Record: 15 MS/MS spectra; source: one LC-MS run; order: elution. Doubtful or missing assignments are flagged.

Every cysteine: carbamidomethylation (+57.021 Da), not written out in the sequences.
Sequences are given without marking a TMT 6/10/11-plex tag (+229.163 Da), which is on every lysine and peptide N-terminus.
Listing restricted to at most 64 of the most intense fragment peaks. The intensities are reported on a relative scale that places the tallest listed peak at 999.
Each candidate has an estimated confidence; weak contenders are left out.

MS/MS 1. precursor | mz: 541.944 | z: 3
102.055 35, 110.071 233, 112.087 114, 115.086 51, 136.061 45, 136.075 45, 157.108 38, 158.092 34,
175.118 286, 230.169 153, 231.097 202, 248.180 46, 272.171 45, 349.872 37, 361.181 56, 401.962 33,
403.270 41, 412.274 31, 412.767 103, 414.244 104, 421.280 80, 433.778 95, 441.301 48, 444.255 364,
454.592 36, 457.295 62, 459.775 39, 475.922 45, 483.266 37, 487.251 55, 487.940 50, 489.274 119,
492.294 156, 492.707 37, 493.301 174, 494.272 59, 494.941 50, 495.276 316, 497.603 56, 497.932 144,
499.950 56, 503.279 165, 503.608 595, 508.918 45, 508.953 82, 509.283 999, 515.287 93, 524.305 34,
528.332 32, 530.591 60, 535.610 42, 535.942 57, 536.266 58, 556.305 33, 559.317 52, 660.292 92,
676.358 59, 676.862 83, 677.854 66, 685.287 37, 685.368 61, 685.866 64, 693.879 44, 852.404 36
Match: AGVPRRS(+79.97)TEGER - about even, 60% / AGVPRRST(+79.97)EGER - less likely, 30%
The peaks do not settle the modification site.
Peak assignments, taking the likeliest candidate: 102.055 [imm E], 112.087 [imm R-17], 157.108 [y1-18], 158.092 [y1-17], 175.118 [y1], 230.169 [tag ion], 361.181 [y3], 433.778 [b6^2], 457.295 [b3], 509.283 [prec-98^3], 535.942 [prec-18^3], 536.266 [prec-17^3], 660.292 [y6-98], 676.358 [b11-98^2], 676.862 [b11-98^2 iso1]

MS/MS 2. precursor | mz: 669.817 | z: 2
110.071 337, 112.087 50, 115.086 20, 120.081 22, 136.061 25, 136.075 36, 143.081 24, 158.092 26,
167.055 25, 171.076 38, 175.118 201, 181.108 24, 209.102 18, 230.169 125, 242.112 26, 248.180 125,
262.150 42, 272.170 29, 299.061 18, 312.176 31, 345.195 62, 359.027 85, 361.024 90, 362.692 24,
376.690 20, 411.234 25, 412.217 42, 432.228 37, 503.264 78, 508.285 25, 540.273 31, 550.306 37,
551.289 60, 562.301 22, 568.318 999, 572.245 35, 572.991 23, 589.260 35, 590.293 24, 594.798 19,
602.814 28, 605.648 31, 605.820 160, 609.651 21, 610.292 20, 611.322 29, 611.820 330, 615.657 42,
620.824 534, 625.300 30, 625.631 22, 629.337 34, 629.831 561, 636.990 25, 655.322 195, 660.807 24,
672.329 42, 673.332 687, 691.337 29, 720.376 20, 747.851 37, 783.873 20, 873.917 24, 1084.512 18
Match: DSAST(+79.97)PPAQR - almost certain, 98%
Peak assignments: 112.087 [imm R-17], 158.092 [y1-17], 175.118 [y1], 230.169 [tag ion], 345.195 [b1], 432.228 [b2], 503.264 [b3], 551.289 [y5-17], 562.301 [a4], 568.318 [y5], 590.293 [b4], 620.824 [prec-98^2], 660.807 [prec-18^2], 673.332 [b5-98]

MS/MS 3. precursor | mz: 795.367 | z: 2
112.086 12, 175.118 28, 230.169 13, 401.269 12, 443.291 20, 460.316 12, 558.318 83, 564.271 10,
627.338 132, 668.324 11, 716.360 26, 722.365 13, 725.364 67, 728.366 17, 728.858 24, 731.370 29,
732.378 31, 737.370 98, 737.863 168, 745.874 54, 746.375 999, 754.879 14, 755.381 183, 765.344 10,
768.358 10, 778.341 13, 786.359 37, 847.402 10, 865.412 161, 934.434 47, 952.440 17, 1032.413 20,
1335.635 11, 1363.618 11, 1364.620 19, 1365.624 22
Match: GRDS(+79.97)PGFSSAGSR - almost certain, 99%
Peak assignments: 112.086 [imm R-17], 175.118 [y1], 230.169 [tag ion], 443.291 [b2], 558.318 [b3], 564.271 [y6], 627.338 [b4-98], 746.375 [prec-98^2], 768.358 [y8], 786.359 [prec-18^2], 847.402 [y9-18], 865.412 [y9], 934.434 [y10-98], 1032.413 [y10]

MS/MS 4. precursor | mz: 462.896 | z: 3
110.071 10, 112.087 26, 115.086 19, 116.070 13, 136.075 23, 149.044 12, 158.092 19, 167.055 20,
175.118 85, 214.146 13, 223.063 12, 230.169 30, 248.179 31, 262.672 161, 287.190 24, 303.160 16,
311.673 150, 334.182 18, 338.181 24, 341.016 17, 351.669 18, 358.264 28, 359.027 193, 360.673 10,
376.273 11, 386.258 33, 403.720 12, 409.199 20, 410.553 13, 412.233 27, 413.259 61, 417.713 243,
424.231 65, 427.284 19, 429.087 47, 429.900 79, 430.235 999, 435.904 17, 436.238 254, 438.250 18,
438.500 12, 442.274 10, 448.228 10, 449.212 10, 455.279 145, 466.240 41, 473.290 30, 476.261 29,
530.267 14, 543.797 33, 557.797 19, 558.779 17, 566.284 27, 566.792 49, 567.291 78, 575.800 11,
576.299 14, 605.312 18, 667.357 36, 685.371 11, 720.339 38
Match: GVS(+79.97)PDRQYR - almost certain, 99%
Peak assignments: 112.087 [imm R-17], 136.075 [imm Y], 158.092 [y1-17], 175.118 [y1], 230.169 [tag ion], 287.190 [b1], 303.160 [y4-17^2], 311.673 [y4^2], 338.181 [y2], 358.264 [a2], 360.673 [y5-17^2], 386.258 [b2], 409.199 [y6-17^2], 412.233 [b6-98^2], 417.713 [y6^2], 430.235 [prec-98^3], 448.228 [y3-18], 449.212 [y3-17], 455.279 [b3-98], 466.240 [y3], 476.261 [b7-98^2], 557.797 [b8-98^2], 605.312 [y4-17], 667.357 [b5-98], 720.339 [y5-17]

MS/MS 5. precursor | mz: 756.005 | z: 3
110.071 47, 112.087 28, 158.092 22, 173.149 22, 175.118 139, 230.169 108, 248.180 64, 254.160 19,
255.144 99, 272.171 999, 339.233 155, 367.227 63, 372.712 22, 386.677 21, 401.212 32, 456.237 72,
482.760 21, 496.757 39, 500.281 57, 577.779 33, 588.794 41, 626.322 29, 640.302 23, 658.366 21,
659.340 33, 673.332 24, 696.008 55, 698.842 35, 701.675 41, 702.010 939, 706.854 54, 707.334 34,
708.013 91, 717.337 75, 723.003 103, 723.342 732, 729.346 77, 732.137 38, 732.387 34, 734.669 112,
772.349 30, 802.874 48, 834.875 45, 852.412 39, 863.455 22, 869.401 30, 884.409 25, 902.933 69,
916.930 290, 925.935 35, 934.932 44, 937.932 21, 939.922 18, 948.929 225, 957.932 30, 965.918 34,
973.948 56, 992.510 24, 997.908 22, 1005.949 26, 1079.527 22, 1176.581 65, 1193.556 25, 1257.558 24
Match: HM(+15.99)EELEQDREGS(+79.97)VEPR - almost certain, 99%
Peak assignments: 110.071 [imm H], 112.087 [imm R-17], 158.092 [y1-17], 175.118 [y1], 230.169 [tag ion], 254.160 [y2-18], 255.144 [y2-17], 272.171 [y2], 339.233 [a1], 367.227 [b1], 386.677 [b4^2], 401.212 [y3], 456.237 [y8-98^2], 500.281 [y4], 577.779 [y10-98^2], 626.322 [y6-98], 698.842 [y12-98^2], 707.334 [b9^2], 723.342 [prec-98^3], 734.669 [prec-64^3], 772.349 [b4], 834.875 [b12-98^2], 884.409 [b13-98^2], 948.929 [b14-98^2], 997.908 [b14^2], 1193.556 [b8-64], 1257.558 [b8]

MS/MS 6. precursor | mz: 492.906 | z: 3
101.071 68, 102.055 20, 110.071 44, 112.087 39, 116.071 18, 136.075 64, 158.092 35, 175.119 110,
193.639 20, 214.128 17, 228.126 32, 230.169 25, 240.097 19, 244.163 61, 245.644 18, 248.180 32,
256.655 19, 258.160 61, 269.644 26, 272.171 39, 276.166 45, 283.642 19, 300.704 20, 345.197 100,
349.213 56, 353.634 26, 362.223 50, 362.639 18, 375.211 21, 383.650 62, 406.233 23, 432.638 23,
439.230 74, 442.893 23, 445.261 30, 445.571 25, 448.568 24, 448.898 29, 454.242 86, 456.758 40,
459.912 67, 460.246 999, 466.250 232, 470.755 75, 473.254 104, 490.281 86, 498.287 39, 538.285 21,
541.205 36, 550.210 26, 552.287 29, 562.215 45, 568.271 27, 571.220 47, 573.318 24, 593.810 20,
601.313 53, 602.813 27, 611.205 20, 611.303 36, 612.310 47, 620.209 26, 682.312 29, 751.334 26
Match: RELS(+79.97)NEYTR - almost certain, 99%
Peak assignments: 102.055 [imm E], 112.087 [imm R-17], 136.075 [imm Y], 158.092 [y1-17], 175.119 [y1], 193.639 [b1^2], 230.169 [tag ion], 258.160 [b2^2], 276.166 [y2], 349.213 [b4-98^2], 406.233 [b5-98^2], 439.230 [y3], 460.246 [prec-98^3], 470.755 [b6-98^2], 498.287 [b2-17], 552.287 [b7-98^2], 568.271 [y4], 602.813 [b8-98^2], 682.312 [y5], 751.334 [y6-98]

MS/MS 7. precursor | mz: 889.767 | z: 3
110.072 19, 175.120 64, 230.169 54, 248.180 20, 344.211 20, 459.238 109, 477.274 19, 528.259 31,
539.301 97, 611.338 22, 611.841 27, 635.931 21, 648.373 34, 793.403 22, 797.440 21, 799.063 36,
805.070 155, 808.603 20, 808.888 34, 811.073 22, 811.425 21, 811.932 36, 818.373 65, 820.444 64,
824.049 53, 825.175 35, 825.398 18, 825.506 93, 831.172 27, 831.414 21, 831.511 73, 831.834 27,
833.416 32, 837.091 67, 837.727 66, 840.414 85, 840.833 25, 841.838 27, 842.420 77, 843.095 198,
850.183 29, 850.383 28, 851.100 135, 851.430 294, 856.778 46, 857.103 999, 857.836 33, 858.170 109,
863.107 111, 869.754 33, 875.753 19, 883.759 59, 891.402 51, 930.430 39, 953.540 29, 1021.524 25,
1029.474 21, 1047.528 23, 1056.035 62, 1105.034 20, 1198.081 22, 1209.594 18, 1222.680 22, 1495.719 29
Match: NDS(+79.97)LSSDQSESVRPPPPRPHR - more likely than not, 70% / NDSLSSDQS(+79.97)ESVRPPPPRPHR - less likely, 10% / NDSLS(+79.97)SDQSESVRPPPPRPHR - less likely, 5% / NDSLSS(+79.97)DQSESVRPPPPRPHR - less likely, 5%
The peaks do not settle the modification site.
Peak assignments, taking the likeliest candidate: 110.072 [imm H], 175.120 [y1], 230.169 [tag ion], 344.211 [b1], 459.238 [b2], 477.274 [y8^2], 528.259 [b3-98], 648.373 [y11^2], 808.888 [b13-98^2], 811.425 [y14-18^2], 811.932 [y14-17^2], 820.444 [y14^2], 857.103 [prec-98^3], 883.759 [prec-18^3], 930.430 [b7-98], 953.540 [y8], 1021.524 [y18^2], 1056.035 [y19-98^2], 1105.034 [y19^2], 1198.081 [b20-98^2]

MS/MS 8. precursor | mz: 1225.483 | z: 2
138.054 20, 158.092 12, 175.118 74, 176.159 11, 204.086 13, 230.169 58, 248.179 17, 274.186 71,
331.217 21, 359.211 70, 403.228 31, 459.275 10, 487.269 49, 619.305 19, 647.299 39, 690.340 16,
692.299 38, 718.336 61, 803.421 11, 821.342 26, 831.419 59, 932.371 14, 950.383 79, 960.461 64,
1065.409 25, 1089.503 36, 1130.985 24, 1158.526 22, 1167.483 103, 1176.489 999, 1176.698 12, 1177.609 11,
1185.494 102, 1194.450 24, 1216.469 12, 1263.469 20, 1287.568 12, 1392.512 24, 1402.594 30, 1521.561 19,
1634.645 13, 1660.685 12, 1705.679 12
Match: EQCALEES(+79.97)EDEECEEVR - almost certain, 99%
Peak assignments: 158.092 [y1-17], 175.118 [y1], 230.169 [tag ion], 274.186 [y2], 331.217 [a1], 359.211 [b1], 403.228 [y3], 459.275 [a2], 487.269 [b2], 619.305 [a3], 647.299 [b3], 690.340 [a4], 692.299 [y5], 718.336 [b4], 803.421 [a5], 821.342 [y6], 831.419 [b5], 932.371 [y7-18], 950.383 [y7], 960.461 [b6], 1065.409 [y8], 1089.503 [b7], 1158.526 [b8-98], 1176.489 [prec-98^2], 1194.450 [y9], 1216.469 [prec-18^2], 1263.469 [y10-98], 1287.568 [b9-98], 1392.512 [y11-98], 1402.594 [b10-98], 1521.561 [y12-98], 1634.645 [y13-98], 1660.685 [b12-98], 1705.679 [y14-98]

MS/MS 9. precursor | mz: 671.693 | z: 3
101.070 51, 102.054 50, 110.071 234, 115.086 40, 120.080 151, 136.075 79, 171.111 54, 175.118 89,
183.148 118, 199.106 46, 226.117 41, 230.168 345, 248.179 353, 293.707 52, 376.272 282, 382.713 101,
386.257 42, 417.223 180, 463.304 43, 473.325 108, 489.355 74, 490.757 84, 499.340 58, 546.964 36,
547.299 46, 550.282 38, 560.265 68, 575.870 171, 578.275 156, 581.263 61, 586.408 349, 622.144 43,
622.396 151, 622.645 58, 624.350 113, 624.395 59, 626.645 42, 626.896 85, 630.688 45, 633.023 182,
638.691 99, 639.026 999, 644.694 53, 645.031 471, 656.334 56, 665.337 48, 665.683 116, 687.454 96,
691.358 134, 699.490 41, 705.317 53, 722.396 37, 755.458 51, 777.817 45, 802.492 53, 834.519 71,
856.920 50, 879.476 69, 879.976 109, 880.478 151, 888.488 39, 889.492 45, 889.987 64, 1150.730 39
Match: SGAYRS(+79.97)FTFTPLK - highly likely, 90% / S(+79.97)GAYRSFTFTPLK - less likely, 5%
The peaks do not settle the modification site.
Peak assignments, taking the likeliest candidate: 120.080 [imm F], 136.075 [imm Y], 230.168 [tag ion], 293.707 [y3^2], 376.272 [y1], 382.713 [b5^2], 417.223 [b6-98^2], 489.355 [y2], 490.757 [b7-98^2], 581.263 [b8-18^2], 586.408 [y3], 639.026 [prec-98^3], 665.337 [b10-98^2], 665.683 [prec-18^3], 687.454 [y4], 705.317 [b10-18^2], 834.519 [y5]

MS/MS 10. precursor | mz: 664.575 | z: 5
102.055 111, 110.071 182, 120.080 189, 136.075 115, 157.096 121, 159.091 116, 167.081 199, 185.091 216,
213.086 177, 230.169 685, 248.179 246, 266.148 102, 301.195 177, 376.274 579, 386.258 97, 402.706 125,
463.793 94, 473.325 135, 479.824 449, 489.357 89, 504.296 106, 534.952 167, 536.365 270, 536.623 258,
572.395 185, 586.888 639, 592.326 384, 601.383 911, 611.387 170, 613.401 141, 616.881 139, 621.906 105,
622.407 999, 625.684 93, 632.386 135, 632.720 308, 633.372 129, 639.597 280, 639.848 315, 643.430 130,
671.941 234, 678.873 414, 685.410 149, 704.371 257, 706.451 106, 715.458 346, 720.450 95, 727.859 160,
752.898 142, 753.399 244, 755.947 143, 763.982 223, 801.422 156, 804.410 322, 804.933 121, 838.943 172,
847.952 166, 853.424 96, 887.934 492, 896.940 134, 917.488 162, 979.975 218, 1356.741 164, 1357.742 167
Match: TFNPDLLSRT(+79.97)PPGSPSVATIKPQK - more likely than not, 75% / TFNPDLLS(+79.97)RTPPGSPSVATIKPQK - less likely, 20%
The peaks do not settle the modification site.
Peak assignments, taking the likeliest candidate: 120.080 [imm F], 157.096 [internal-SP-28], 167.081 [internal-SP-18], 185.091 [internal-SP], 213.086 [internal-PD], 230.169 [tag ion], 301.195 [y3^2], 376.274 [y1], 479.824 [y4^2], 536.365 [y5^2], 572.395 [internal-TIK], 586.888 [y6^2], 592.326 [b3], 601.383 [y3], 613.401 [y7-18^2], 622.407 [y7^2], 643.430 [internal-ATIK], 671.941 [y8^2], 678.873 [b10-98^2], 706.451 [y9-18^2], 715.458 [y9^2], 727.859 [b10^2], 763.982 [y10^2], 804.410 [b5], 847.952 [b14-98^2], 853.424 [b13^2], 887.934 [b14-18^2], 896.940 [b14^2], 917.488 [b6], 979.975 [b16-18^2], 1356.741 [b10-98], 1357.742 [b10-98 iso1]

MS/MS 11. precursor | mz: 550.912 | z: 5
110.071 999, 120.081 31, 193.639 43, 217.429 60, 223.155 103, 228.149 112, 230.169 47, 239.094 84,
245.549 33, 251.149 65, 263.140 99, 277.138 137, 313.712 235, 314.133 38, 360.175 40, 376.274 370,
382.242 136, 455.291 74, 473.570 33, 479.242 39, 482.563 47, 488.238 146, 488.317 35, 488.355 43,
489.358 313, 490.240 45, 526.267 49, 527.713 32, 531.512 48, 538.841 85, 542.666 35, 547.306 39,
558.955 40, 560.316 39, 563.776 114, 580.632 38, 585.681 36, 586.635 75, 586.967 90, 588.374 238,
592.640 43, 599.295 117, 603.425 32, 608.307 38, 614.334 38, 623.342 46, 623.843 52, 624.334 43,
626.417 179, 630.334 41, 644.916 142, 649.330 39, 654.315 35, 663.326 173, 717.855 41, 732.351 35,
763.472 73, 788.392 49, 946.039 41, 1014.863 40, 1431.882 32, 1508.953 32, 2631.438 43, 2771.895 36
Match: RS(+79.97)PSELFAQHIVTIVHHIK - almost certain, 98%
Peak assignments: 110.071 [imm H], 120.081 [imm F], 193.639 [b1^2], 223.155 [internal-HI-28], 228.149 [b2-98^2], 230.169 [tag ion], 251.149 [internal-HI], 277.138 [b2^2], 313.712 [y3^2], 314.133 [internal-PSE], 360.175 [b4-18^2], 376.274 [y1], 382.242 [y4^2], 455.291 [b2-98], 488.238 [b10^3], 488.317 [y6^2], 489.358 [y2], 490.240 [b6^2], 538.841 [y7^2], 547.306 [prec-18^5], 558.955 [b12^3], 563.776 [b7^2], 588.374 [y8^2], 592.640 [b13^3], 599.295 [b8^2], 614.334 [b9-98^2], 626.417 [y3], 630.334 [b14^3], 644.916 [y9^2], 654.315 [b9-18^2], 663.326 [b9^2], 763.472 [y4], 788.392 [b11^2]

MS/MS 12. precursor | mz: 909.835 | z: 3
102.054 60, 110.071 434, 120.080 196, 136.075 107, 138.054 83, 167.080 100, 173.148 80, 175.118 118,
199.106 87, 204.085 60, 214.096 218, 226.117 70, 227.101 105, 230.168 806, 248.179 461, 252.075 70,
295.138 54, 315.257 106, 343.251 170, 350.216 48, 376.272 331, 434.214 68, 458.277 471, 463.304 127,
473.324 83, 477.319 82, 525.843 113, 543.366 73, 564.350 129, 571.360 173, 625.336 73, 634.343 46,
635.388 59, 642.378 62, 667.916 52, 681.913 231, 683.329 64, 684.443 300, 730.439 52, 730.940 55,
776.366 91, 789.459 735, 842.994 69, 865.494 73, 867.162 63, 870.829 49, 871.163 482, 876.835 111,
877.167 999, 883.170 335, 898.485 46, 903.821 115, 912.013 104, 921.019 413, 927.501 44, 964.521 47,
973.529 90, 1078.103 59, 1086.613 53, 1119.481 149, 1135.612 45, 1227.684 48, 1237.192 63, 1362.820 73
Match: LDLLPLRPTNPPGASS(+79.97)PGATSK - highly likely, 90% / LDLLPLRPTNPPGAS(+79.97)SPGATSK - less likely, 5%
The peaks do not settle the modification site.
Peak assignments, taking the likeliest candidate: 199.106 [internal-PT], 226.117 [internal-PGA], 230.168 [tag ion], 315.257 [a1], 343.251 [b1], 376.272 [y1], 458.277 [b2], 463.304 [y2], 525.843 [b7^2], 543.366 [a3], 564.350 [y3], 571.360 [b3], 634.343 [y12-98^2], 635.388 [y4], 681.913 [b10^2], 683.329 [y12^2], 684.443 [b4], 730.439 [b11^2], 730.940 [b11^2 iso1], 789.459 [y6], 842.994 [b14^2], 877.167 [prec-98^3], 903.821 [prec-18^3], 921.019 [b16-98^2], 973.529 [y18-98^2], 1086.613 [y20-98^2], 1362.820 [b10]

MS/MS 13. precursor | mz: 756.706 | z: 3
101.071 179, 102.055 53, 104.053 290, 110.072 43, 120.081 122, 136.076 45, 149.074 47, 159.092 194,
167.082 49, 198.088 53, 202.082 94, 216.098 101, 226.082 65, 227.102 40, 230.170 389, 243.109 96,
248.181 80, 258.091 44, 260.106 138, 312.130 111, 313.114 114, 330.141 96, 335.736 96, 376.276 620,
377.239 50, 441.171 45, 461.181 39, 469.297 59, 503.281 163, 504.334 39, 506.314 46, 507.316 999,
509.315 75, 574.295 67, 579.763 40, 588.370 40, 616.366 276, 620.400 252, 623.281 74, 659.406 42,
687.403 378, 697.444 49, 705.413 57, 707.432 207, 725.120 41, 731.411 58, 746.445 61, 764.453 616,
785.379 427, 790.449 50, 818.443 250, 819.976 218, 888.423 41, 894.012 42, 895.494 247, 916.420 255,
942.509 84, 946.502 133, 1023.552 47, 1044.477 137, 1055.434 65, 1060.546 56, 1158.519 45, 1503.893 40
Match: FGS(+79.97)LAMQNSQMGSIMK - almost certain, 99%
Peak assignments: 101.071 [imm Q], 104.053 [imm M], 120.081 [imm F], 198.088 [internal-SQ-18], 202.082 [internal-NS], 216.098 [internal-SQ], 230.170 [tag ion], 243.109 [internal-QN], 260.106 [internal-MQ], 312.130 [internal-QNS-18], 330.141 [internal-QNS], 376.276 [y1], 377.239 [b1], 461.181 [internal-MQNS], 503.281 [b3-98], 507.316 [y2], 616.366 [b4-98], 620.400 [y3], 687.403 [b5-98], 707.432 [y4], 746.445 [y5-18], 764.453 [y5], 785.379 [b5], 818.443 [b6-98], 888.423 [a6], 895.494 [y6], 916.420 [b6], 946.502 [b7-98], 1023.552 [y7], 1044.477 [b7], 1060.546 [b8-98], 1158.519 [b8]

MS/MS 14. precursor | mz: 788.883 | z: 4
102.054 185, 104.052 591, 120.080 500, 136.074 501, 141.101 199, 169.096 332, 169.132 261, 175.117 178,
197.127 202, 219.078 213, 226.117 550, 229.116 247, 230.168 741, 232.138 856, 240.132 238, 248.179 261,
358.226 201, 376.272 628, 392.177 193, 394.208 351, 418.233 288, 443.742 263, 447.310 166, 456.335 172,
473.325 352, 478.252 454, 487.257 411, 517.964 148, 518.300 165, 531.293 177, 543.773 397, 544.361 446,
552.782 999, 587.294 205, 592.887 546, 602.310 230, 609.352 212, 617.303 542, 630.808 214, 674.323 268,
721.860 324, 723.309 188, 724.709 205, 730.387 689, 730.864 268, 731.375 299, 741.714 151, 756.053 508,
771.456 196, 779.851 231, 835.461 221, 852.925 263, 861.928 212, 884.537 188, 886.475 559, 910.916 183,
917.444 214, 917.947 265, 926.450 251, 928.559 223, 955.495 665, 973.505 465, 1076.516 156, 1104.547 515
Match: SEGGGLGVSMVEYVLSSS(+79.97)PGDKMDGR - highly likely, 95%
Peak assignments: 102.054 [imm E], 104.052 [imm M], 136.074 [imm Y], 175.117 [y1], 219.078 [internal-SM], 229.116 [internal-VE], 230.168 [tag ion], 232.138 [y2], 392.177 [internal-VEY], 418.233 [y5^2], 543.773 [y8-18^2], 552.782 [y8^2], 587.294 [y9-98^2], 617.303 [b5], 630.808 [y10-98^2], 674.323 [y11-98^2], 723.309 [y11^2], 730.387 [b6], 730.864 [y12-98^2], 779.851 [y12^2], 835.461 [y5], 861.928 [y14-98^2], 886.475 [b8], 910.916 [y14^2], 926.450 [y15-98^2], 955.495 [b9-18], 973.505 [b9], 1104.547 [b10]

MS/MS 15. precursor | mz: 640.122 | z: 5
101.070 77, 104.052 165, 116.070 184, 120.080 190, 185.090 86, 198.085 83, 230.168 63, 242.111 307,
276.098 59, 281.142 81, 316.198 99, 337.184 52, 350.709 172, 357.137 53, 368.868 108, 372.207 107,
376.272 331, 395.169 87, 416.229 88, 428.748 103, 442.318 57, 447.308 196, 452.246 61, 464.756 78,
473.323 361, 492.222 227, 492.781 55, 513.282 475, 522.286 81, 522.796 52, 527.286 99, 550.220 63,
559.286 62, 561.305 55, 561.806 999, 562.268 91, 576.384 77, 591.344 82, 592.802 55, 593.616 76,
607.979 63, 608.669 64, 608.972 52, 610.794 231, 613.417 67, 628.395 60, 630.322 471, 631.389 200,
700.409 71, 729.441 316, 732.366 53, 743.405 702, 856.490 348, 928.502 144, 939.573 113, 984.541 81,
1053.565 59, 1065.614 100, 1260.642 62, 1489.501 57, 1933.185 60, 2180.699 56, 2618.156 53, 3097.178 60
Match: EAEALLQSMGITDASMVPPPMS(+79.97)PSAK - almost certain, 99%
Peak assignments: 101.070 [imm Q], 104.052 [imm M], 185.090 [internal-PS], 230.168 [tag ion], 276.098 [internal-SMG], 316.198 [y4^2], 350.709 [y5-98^2], 376.272 [y1], 416.229 [y6-98^2], 447.308 [y2], 464.756 [y7-98^2], 513.282 [y8-98^2], 559.286 [b3], 561.806 [y9-98^2], 562.268 [y8^2], 610.794 [y9^2], 630.322 [b4], 631.389 [y4], 700.409 [y5-98], 743.405 [b5], 856.490 [b6], 928.502 [y7-98], 984.541 [b7], 1053.565 [b8-18]

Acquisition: This sample is of Danio rerio origin. Sample conditions: material: liver; extract: IMAC phosphopeptide enrichment; tmt mix: wild type and elovl6 knockout livers. Protease used: trypsin. Fragmentation by HCD; spectra measured on Q Exactive Plus.